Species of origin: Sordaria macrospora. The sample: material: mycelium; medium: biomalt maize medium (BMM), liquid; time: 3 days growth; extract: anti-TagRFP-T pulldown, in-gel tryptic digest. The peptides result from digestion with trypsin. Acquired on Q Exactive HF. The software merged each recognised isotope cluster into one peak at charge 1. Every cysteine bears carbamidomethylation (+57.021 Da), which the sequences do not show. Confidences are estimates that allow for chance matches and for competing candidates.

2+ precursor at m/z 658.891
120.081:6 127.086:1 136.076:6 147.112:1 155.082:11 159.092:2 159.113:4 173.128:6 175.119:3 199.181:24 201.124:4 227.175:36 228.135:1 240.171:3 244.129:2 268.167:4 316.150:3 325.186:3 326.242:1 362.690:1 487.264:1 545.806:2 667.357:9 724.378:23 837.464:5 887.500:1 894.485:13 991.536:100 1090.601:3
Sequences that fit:
* LLVPGIGPFFTR, probability 0.99
PTMs: none; Chemical formula: C65H101N15O14; Monoisotopic mass: 1315.7652 Da; Backbone bonds with an ion: 7 of 11; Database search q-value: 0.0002; Protein: IMP-specific 5'-nucleotidase 1 (SMACR_05391, A0A8S8ZNF0); Residues: 93-104; Taxon: Sordaria macrospora
Matched peaks:
120.081  immonium F
127.086  int PG-CO
155.082  int PG
175.119  y1
199.181  a2
227.175  b2
228.135  int GIG
268.167  int PGI
325.186  int PGIG
326.242  b3
362.690  y6++
487.264  y9-H2O++
545.806  y10++
667.357  y5
724.378  y6
837.464  y7
894.485  y8
991.536  y9
1090.601  y10